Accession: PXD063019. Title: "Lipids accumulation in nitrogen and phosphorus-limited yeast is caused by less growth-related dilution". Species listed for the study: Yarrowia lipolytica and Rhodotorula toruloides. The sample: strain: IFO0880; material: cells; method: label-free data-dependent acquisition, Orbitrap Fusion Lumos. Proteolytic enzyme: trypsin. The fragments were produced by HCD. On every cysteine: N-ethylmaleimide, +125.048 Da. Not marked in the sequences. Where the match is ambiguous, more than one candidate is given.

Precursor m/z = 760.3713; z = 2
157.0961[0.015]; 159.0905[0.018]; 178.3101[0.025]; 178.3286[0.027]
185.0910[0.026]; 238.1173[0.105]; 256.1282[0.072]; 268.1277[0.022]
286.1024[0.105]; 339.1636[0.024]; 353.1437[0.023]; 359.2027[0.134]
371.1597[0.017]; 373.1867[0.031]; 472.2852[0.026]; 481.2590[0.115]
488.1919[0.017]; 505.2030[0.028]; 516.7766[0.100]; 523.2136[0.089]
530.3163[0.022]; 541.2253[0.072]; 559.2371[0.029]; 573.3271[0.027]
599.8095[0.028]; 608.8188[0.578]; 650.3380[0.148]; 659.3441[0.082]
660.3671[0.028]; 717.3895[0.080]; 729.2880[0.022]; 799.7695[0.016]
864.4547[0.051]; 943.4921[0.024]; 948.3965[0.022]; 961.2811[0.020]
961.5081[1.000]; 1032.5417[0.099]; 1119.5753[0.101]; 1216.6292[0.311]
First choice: DSTPSAPFGSTLPSR
Probability: 0.99
Mods: none | Formula: C65H102N18O24 | Mass error: -2.2 ppm | Intensity explained: 90% | Bond coverage: 11 of 14 | Observed mass: 1518.728 Da | Termini: one end was not made by the enzyme | Order taken from the database: D1-S2, P13-R15
What each peak is:
961.5081,y9
608.8188,y12++
1216.6292,y12
650.3380,y13-H2O++
359.2027,y3
481.2590,y9++
238.1173,internal-PSA-H2O
286.1024,b3-H2O
1119.5753,y11
516.7766,y10++
1032.5417,y10
659.3441,y13++
717.3895,y7
256.1282,internal-PSA
541.2253,b6-H2O
864.4547,y8
373.1867,internal-APFG
559.2371,b6
660.3671,y6
599.8095,y12-H2O++
573.3271,y5
472.2852,y4
185.0910,internal-PS
943.4921,y9-H2O
488.1919,b5
157.0961,internal-PS-CO